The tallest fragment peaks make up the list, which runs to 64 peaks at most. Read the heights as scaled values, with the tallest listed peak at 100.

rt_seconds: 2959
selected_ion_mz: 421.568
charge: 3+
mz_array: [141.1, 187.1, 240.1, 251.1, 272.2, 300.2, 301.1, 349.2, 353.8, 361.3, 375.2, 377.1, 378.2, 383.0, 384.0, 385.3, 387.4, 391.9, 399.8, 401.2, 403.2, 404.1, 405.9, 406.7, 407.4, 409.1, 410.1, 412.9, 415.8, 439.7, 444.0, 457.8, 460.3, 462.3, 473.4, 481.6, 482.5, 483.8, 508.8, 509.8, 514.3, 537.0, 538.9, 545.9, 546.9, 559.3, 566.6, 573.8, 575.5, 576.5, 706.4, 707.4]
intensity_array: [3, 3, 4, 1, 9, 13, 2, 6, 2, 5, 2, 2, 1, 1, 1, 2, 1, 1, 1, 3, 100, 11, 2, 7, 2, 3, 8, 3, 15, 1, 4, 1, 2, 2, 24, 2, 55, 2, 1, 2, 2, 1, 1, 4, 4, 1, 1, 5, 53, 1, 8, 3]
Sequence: LWEKPFISSR
Probability correct: 98%
Mods: none; Calculated mass: 1261.6819 Da; Backbone bonds with an ion: 4 of 9; Protein: Kallistatin (SERPINA4, P29622); Protein's organism: Homo sapiens; Specificity: one end was not made by the enzyme; Stretches of unproven order: E3-K4, P5-I7, S8-R10
Identified fragments: 272.2 = a2, 300.2 = b2, 349.2 = y3, 415.8 = precursor-H2O+++, 473.4 = y8-H2O++, 482.5 = y8++, 575.5 = y9++, 706.4 = y6, 707.4 = y6 isotope

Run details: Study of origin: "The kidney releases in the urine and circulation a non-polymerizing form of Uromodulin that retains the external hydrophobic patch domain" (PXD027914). Species sampled: Homo sapiens. The sample: method: Orbitrap Fusion Lumos, trypsin digest, CID. The protein sample was treated with trypsin for digestion. Fragmentation mode: CID. MS2 resolution: low (0.5 m/z tolerance).